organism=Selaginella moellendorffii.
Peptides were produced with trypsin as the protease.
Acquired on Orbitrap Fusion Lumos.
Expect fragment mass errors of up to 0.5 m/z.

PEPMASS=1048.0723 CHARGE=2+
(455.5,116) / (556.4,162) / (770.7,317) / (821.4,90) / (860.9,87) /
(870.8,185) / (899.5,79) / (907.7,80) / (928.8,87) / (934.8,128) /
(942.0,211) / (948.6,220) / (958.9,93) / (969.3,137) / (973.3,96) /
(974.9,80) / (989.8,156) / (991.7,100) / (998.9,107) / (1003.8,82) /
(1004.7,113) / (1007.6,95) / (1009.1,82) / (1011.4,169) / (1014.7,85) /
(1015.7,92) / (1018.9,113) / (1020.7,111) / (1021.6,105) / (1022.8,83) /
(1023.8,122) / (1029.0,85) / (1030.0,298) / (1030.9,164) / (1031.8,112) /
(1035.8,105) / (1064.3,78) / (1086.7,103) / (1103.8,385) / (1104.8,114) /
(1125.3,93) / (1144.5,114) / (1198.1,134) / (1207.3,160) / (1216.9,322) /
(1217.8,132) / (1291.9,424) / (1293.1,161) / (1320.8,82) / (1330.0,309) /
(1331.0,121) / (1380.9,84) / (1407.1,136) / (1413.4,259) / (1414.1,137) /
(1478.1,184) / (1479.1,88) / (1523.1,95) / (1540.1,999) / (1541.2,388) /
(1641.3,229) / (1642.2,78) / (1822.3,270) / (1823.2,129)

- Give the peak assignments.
  y14 = 1540.1; y14 13C = 1541.2; y10 = 1103.8; y11 = 1216.9; y14^2 = 770.7; y12 = 1330.0; b17 = 1822.3; y16^2 = 870.8; b5 = 556.4; y9 = 989.8; y11 13C = 1217.8; b17 13C = 1823.2; y12 13C = 1331.0; b4 = 455.5; y10 13C = 1104.8; y10-NH3 = 1086.7; y14-NH3 = 1523.1; y15^2 = 821.4; b9-H2O = 974.9

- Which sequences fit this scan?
  [Acetyl]-ALEVTPILLNAQSADKDVR
How sure: 99%